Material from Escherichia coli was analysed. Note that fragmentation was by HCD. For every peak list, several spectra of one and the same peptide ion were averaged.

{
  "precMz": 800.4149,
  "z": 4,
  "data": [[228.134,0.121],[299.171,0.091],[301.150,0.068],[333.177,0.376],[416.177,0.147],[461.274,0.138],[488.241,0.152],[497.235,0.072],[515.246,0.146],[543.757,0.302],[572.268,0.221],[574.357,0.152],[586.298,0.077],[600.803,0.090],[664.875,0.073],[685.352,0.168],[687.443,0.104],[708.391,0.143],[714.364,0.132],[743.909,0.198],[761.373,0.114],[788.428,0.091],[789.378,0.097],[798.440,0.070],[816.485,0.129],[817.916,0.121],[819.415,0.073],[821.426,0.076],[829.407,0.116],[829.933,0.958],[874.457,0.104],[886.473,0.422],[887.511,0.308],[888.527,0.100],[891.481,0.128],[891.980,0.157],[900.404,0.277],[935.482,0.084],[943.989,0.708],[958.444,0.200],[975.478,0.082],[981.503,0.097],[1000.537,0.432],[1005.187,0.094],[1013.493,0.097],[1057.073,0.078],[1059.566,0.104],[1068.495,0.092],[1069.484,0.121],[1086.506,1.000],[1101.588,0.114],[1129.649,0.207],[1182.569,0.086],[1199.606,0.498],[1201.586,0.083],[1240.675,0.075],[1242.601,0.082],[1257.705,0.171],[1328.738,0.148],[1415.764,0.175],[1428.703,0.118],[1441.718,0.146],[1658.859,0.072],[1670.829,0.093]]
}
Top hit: SVNDVKADEQILDIGDASAQELAEILKN(deam)AK (0.99)
Chemical formula: C136H228N36O52
Calculated monoisotopic mass: 3197.6303 Da
Cleavages seen: 20 of 29
Protein match: Phosphoglycerate kinase (pgk, P0A799)
Location: 273-302
Order not shown by the fragments: S1-N3, K6-D8, G15-D16, E21-A23, N28-K30
Explained peaks: 301.150 (b3), 333.177 (y3), 416.177 (b4), 461.274 (y4), 497.235 (b5-H2O), 515.246 (b5), 543.757 (b10++), 574.357 (y5), 664.875 (y12++), 687.443 (y6), 708.391 (y13++), 743.909 (y14++), 816.485 (y7), 821.426 (y16-NH3++), 829.407 (b8), 829.933 (y16++), 886.473 (y17++), 935.482 (y18-NH3++), 943.989 (y18++), 958.444 (b9), 1000.537 (y19++), 1057.073 (y20++), 1068.495 (b10-H2O), 1069.484 (b10-NH3), 1086.506 (b10), 1129.649 (y10), 1182.569 (b11-NH3), 1240.675 (y11-NH3), 1257.705 (y11), 1328.738 (y12), 1415.764 (y13), 1658.859 (y16)